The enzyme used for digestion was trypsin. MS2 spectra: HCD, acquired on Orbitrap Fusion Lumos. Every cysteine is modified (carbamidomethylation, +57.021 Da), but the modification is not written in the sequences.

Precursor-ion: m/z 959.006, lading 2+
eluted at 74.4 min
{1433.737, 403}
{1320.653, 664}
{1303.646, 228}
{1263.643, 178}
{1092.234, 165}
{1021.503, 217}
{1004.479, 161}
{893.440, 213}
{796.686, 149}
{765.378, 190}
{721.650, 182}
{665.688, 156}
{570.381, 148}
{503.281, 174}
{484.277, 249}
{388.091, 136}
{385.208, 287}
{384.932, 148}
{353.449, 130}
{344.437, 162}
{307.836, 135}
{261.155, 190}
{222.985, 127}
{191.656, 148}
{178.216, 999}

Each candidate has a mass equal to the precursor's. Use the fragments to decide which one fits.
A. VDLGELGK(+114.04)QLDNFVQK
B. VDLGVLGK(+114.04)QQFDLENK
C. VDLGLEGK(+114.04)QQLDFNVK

Option: B; peptide: VDLGVLGK(+114.04)QQFDLENK. b and y ion matches: 1 for A, 10 for B and 1 for C.

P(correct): 0.99
Labelled peaks: 261.155 (y2), 385.208 (b4), 484.277 (b5), 503.281 (y4), 765.378 (y6), 893.440 (y7), 1021.503 (y8), 1263.643 (y9), 1320.653 (y10), 1433.737 (y11)